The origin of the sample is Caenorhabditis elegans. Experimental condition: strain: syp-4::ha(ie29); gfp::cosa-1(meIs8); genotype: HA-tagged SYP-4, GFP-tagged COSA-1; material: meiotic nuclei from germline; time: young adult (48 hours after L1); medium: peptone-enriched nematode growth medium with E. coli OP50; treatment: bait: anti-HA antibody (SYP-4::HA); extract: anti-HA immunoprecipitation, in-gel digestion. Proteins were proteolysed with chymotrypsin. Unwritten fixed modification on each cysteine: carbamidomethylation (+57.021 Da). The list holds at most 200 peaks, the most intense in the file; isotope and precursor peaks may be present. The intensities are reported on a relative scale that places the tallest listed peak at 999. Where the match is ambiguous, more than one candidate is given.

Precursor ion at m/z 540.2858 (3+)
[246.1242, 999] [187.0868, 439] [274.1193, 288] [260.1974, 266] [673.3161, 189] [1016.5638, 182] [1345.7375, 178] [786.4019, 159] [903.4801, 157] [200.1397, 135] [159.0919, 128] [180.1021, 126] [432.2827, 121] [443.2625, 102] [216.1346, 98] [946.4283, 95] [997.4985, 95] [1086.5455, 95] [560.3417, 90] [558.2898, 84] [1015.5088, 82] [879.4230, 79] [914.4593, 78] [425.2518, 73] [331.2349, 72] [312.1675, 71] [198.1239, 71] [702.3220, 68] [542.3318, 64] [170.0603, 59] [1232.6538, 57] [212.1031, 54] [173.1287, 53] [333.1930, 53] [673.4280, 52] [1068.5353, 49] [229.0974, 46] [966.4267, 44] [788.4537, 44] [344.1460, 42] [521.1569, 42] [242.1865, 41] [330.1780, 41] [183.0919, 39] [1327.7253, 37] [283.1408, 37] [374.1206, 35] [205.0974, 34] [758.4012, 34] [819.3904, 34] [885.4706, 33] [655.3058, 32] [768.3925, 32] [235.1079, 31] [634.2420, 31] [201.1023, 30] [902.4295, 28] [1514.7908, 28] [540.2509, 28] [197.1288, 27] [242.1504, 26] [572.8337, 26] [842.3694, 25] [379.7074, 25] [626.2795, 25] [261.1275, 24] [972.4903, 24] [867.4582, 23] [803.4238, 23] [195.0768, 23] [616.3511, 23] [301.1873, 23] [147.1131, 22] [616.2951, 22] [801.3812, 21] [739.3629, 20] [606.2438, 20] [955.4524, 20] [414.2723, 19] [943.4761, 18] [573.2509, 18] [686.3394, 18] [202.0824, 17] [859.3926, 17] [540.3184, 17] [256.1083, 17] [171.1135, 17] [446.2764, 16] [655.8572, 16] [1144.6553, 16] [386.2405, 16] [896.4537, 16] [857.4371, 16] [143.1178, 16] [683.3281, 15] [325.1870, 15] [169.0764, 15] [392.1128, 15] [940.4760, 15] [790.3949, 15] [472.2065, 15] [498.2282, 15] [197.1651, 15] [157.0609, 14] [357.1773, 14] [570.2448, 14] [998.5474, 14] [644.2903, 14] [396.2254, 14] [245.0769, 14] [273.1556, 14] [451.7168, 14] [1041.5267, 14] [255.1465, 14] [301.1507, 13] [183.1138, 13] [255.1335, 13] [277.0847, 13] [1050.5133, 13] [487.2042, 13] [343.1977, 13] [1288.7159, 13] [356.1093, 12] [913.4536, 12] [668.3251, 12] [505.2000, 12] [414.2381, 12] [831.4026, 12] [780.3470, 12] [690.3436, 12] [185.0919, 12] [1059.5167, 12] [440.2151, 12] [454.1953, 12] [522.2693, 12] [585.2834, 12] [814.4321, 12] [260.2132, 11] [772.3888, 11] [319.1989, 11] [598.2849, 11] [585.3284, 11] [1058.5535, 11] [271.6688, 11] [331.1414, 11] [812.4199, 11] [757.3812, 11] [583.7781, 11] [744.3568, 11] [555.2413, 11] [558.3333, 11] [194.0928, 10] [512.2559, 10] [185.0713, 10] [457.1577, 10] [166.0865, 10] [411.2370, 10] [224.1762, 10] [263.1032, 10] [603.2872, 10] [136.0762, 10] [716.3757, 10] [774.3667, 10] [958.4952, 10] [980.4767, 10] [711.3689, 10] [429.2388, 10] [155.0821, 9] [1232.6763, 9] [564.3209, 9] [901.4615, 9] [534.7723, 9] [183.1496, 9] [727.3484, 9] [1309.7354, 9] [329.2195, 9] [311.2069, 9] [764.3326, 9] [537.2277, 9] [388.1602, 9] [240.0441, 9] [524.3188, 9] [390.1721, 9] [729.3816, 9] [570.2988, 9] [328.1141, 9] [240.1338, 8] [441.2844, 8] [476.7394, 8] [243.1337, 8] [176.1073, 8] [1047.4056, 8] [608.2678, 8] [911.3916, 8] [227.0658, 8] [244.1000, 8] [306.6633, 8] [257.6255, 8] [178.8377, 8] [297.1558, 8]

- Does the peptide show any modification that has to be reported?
  Nope.

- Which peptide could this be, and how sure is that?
  SWGGSKLDDIQTAKL, very high, 99%

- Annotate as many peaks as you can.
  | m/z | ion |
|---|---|
| 159.09 | immonium W |
| 198.12 | int SK-H2O |
| 200.14 | int AK |
| 202.08 | int GGS |
| 216.13 | int SK |
| 242.15 | int IQ |
| 242.19 | y2-H2O |
| 246.12 | a2 |
| 255.15 | int GSK-H2O |
| 256.11 | b2-H2O |
| 260.20 | y2 |
| 271.67 | y5-H2O^2+ |
| 273.16 | int GSK |
| 274.12 | b2 |
| 283.14 | int QTA-H2O |
| 301.15 | int QTA |
| 301.19 | int TAK |
| 311.21 | int SKL-H2O |
| 325.19 | int IQT-H2O |
| 329.22 | int SKL |
| 330.18 | int GGSK |
| 331.14 | b3 |
| 331.23 | y3 |
| 343.20 | int IQT |
| 344.15 | int LDD |
| 357.18 | int DIQ |
| 386.24 | int GSKL |
| 388.16 | b4 |
| 414.24 | int IQTA |
| 414.27 | y4-H2O |
| 432.28 | y4 |
| 472.21 | int DDIQ |
| 542.33 | y5-H2O |
| 560.34 | y5 |
| 564.32 | y10-NH3^2+ |
| 572.83 | y10^2+ |
| 585.28 | b6-H2O |
| 603.29 | b6 |
| 616.35 | y11^2+ |
| 673.43 | y6 |
| 716.38 | b7 |
| 788.45 | y7 |
| 831.40 | b8 |
| 885.47 | y8-H2O |
| 903.48 | y8 |
| 946.43 | b9 |
| 998.55 | y9-H2O |
| 1016.56 | y9 |
| 1059.52 | b10 |
| 1144.66 | y10 |
| 1288.72 | y12 |
| 1327.73 | y13-H2O |
| 1345.74 | y13 |
| 1514.79 | y14-NH3 |

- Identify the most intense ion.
  The signal at m/z 246.1242 is annotated a2: the first 2 residues (SW), charge 1+, minus CO.

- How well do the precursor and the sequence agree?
  Since the calculated m/z is 540.2860, the error works out to -0.4 ppm.

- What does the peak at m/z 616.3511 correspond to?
  m/z 616.3511 is due to y11^2+, that is, the last 11 residues (SKLDDIQTAKL), charge 2+.